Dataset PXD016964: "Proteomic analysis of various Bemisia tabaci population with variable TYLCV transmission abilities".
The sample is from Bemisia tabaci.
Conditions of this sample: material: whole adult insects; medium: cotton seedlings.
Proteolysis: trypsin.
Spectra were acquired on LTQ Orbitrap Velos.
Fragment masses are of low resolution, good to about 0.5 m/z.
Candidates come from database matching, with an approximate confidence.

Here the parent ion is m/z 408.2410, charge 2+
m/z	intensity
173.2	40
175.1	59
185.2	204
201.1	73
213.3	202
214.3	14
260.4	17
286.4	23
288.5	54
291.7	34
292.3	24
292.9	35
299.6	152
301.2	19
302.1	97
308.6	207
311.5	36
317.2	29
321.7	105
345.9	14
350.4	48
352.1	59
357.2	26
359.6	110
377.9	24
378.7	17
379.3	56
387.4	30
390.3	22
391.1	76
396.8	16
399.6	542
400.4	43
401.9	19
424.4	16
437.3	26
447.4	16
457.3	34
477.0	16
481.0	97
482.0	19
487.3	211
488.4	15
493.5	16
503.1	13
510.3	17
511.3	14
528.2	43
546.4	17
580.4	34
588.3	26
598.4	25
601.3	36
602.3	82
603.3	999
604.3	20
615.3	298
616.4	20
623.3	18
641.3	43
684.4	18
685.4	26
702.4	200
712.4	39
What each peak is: 175.1 -> y1 +R, 487.3 -> y4 +QAL, 615.3 -> y5 +Q, 702.4 -> y6 +S, 201.1 -> b2 +LS, 457.3 -> b4 +QQ, 528.2 -> b5 +A, 641.3 -> b6 +L, 598.4 -> y5-NH3, 685.4 -> y6-NH3, 173.2 -> a2, 399.6 -> precursor-H2O^2, 488.4 -> y4 iso1, 616.4 -> y5 iso1
Best match: LSQQALR
Reliability: high
Formula: C34H62N12O11
Calculated mass: 814.4661 Da
Precursor mass error: +1.6 ppm
Explained intensity: 33%
Cleavages seen: 6 of 6
Observed mass: 814.467 Da
Residues the ladder does not order: none